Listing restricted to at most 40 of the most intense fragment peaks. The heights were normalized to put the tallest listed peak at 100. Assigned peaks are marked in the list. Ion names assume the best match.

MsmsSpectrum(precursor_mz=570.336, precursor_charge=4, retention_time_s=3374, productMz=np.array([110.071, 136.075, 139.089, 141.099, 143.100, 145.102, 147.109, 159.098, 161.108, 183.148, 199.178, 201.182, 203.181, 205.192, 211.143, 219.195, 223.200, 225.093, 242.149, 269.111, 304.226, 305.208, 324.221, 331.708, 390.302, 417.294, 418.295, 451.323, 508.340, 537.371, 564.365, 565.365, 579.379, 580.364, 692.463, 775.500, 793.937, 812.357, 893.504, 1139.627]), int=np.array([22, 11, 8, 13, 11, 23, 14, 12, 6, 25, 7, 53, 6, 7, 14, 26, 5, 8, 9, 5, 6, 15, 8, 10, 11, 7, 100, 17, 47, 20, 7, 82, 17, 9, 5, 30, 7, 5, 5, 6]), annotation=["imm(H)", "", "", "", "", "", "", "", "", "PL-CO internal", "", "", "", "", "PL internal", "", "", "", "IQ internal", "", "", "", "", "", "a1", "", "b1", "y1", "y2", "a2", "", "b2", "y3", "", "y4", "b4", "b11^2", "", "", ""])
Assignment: [iTRAQ8plex]-LFPLIQTMHSNLAGK[iTRAQ8plex]
Certainty: 0.99
Other possibilities: -
Modifications: an iTRAQ 8-plex tag on the N-terminus and an iTRAQ 8-plex tag on K15 | Chemical formula: C90[13C]14H172N26[15N]2O26S | Theoretical neutral mass: 2277.3129 Da | Explained intensity: 58% | Cleavages seen: 7 of 14 | Measured neutral mass: 2277.315 Da

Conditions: Source organism: Homo sapiens. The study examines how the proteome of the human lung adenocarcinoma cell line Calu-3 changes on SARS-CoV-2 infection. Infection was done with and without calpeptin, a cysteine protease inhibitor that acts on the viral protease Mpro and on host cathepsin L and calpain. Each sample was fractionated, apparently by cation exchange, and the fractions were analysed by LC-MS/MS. Sample conditions: strain: Calu-3; material: cells. Protease: trypsin. Which instrument? TripleTOF 5600.